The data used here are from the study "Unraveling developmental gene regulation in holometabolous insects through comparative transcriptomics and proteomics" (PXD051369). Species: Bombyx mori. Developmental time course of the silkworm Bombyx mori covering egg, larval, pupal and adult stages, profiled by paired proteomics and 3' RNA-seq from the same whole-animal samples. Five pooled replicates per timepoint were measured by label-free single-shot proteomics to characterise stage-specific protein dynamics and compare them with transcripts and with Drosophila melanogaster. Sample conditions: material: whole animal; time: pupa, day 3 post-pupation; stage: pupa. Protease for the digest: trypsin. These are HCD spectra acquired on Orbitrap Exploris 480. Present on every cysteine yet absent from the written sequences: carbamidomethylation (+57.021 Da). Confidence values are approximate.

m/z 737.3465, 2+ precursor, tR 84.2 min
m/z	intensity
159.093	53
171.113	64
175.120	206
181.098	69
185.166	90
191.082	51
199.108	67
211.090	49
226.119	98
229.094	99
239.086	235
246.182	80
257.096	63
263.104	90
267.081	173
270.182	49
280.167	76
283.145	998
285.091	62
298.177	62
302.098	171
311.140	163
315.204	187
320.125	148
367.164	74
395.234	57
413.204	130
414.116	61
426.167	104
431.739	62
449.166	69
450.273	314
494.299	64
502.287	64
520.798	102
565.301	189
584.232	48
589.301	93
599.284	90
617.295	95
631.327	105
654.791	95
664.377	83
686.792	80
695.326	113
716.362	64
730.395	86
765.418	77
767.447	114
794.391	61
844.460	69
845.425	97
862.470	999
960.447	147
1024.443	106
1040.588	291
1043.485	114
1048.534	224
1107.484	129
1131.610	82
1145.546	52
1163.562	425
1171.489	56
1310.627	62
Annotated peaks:
246.182  y2 +VK
450.273  y4 +GF
565.301  y5 +D
765.418  y7 +TV
862.470  y8 +P
431.739  y8(2+)
1048.534  y10 +GE
1163.562  y11 +D
1310.627  y12 +F
311.140  b2 +YF
426.167  b3 +D
844.460  y8-H2O
1145.546  y11-H2O
283.145  a2
171.113  PT-CO internal
181.098  PT-H2O internal
199.108  PT internal
263.104  FD internal
280.167  PTV-H2O internal
298.177  PTV internal
302.098  DGE internal
320.125  FDG internal
413.204  PTVD internal
449.166  FDGE internal
617.295  PTVDGF internal
Suggested sequence: YFDGEPTVDGFVK 99%
Mods: none; Chemical formula: C69H96N14O22; Explained intensity: 56%; Cleavages seen: 8 of 12; From protein: Carboxylic ester hydrolase (Bmcce-6, E1CGA5); Measured neutral mass: 1472.678 Da; Residues the ladder does not order: G4-E5, T7-V8, G10-F11, V12-K13